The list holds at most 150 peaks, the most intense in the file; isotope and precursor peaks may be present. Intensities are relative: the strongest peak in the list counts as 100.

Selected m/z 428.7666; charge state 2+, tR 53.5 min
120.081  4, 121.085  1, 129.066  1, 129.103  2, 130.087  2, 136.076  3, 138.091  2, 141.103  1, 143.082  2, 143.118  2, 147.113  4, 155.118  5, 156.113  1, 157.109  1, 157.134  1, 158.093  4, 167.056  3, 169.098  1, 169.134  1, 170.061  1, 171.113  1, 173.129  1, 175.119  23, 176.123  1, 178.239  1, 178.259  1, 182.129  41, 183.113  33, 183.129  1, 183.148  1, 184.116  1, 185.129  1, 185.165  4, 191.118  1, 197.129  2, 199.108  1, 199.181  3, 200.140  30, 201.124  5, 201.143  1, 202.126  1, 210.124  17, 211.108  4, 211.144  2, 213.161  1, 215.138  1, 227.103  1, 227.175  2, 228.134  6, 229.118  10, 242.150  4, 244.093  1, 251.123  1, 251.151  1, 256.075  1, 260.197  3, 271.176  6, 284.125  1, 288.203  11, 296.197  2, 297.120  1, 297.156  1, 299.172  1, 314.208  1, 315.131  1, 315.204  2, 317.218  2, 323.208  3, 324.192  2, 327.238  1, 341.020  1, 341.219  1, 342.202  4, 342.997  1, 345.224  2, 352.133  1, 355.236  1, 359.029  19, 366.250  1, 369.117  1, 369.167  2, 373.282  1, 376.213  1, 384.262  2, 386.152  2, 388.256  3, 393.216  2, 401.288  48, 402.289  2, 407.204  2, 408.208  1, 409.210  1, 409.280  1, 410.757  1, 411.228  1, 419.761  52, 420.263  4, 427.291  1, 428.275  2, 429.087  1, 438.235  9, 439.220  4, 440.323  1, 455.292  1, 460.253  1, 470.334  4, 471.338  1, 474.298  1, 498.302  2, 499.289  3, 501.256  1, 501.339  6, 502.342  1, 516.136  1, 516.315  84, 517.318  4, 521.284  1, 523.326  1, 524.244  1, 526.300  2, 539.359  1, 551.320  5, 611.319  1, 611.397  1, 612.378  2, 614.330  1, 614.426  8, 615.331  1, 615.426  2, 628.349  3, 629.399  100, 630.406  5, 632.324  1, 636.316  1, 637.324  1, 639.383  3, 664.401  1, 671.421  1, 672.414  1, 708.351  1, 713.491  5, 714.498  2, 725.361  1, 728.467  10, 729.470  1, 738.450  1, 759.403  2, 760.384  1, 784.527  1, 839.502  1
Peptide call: QVIDLIR
P(correct): 0.99
Modifications: none
Calculated mass: 855.5178 Da
Error: +1.0 ppm
Matched intensity: 66%
Bond coverage: 6 of 6
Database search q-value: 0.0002
Source protein: Large ribosomal subunit protein uL22 (rplV, Q2RFQ2)
Residues the ladder does not order: none
Annotation: y1-H2O (157.11), y1-NH3 (158.09), y1 (175.12), y1 isotope (176.12), int. VI-CO (185.17), int. LI-CO (199.18), a2 (200.14), int. ID-CO (201.12), a2 isotope (201.14), int. ID-CO isotope (202.13), b2-H2O (210.12), b2-NH3 (211.11), int. VI (213.16), int. LI (227.18), b2 (228.13), int. ID (229.12), y2-NH3 (271.18), y2 (288.20), y5++ (315.20), b3-H2O (323.21), b3-NH3 (324.19), b3 (341.22), int. IDL (342.20), y3-NH3 (384.26), y3 (401.29), y3 isotope (402.29), precursor-H2O++ (419.76), precursor-H2O++ isotope (420.26), b4-H2O (438.24), b4-NH3 (439.22), y4-H2O (498.30), y4-NH3 (499.29), y4 (516.32), y4 isotope (517.32), b5-H2O (551.32), y5-NH3 (612.38), y5 (629.40), y5 isotope (630.41), b6-H2O (664.40), y6 (728.47), y6 isotope (729.47)
Likely interfering peptide: AAVLLAGLK (2+, m/z 428.29): b2 (143.08), y1 (147.11), b3 (242.15), y2 (260.20), y3 (317.22), b4 (355.24), y4 (388.26), y5 (501.34), b6 (539.36), y6 (614.43), y7 (713.49), y8 (784.53)

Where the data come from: Taxonomy: Moorella thermoacetica ATCC 39073. Proteins extracted with 1% SDS and 8 M urea, sonicated, trypsin digested, C18 spin column cleanup; EASY-nano-LC 1200 coupled to Orbitrap Fusion Lumos, DDA, label-free. Conditions of this sample: strain: ATCC 39073. Digestion was done with trypsin. These are HCD spectra acquired on Orbitrap Fusion Lumos.